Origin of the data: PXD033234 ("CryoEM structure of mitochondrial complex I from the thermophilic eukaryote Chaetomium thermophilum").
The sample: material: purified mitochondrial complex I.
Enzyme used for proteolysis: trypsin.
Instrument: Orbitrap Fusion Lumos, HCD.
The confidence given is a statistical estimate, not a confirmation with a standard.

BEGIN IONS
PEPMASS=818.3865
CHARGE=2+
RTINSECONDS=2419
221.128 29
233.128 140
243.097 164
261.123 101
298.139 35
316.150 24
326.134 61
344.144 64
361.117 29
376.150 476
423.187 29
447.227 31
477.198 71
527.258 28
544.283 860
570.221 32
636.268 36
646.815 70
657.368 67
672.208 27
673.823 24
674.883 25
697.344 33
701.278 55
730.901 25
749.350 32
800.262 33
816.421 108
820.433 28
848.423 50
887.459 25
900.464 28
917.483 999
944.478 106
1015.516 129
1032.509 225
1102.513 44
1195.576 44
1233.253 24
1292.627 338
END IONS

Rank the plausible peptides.
(ac)-AETPYDPYIPSGQR
Probability: 0.99

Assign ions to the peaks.
233.128 internal-PY-CO
243.097 b2
261.123 internal-PY
316.150 a3
326.134 b3-H2O
344.144 b3
376.150 internal-PYD
423.187 b4-H2O
447.227 y4
477.198 internal-TPYD
527.258 y5-NH3
544.283 y5
636.268 internal-PYDPY
646.815 y11++
657.368 y6
697.344 y12++
701.278 b6-H2O
749.350 internal-PYDPYI
820.433 y7
900.464 y8-NH3
917.483 y8
1032.509 y9
1195.576 y10
1292.627 y11